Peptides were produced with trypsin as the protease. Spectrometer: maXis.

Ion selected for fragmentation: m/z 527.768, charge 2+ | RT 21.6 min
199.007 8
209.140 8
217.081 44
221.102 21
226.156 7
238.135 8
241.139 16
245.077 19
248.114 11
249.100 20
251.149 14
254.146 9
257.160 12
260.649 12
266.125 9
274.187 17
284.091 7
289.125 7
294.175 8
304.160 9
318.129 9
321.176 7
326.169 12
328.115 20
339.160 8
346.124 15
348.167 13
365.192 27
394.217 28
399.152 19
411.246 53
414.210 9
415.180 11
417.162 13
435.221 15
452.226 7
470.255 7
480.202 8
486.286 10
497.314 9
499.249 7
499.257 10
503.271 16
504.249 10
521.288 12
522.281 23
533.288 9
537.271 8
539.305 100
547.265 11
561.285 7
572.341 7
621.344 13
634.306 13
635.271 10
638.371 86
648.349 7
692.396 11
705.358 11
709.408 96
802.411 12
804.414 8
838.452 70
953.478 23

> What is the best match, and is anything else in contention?
TDEAVQHVR, probability 99%

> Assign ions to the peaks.
274.187,y2 +VR
411.246,y3 +H
539.305,y4 +Q
638.371,y5 +V
709.408,y6 +A
838.452,y7 +E
953.478,y8 +D
217.081,b2 +TD
346.124,b3 +E
417.162,b4 +A
257.160,y2-NH3
394.217,y3-NH3
522.281,y4-NH3
621.344,y5-NH3
328.115,b3-H2O
399.152,b4-H2O
318.129,a3
245.077,internal DE
266.125,internal QH
365.192,internal VQH
415.180,internal DEAV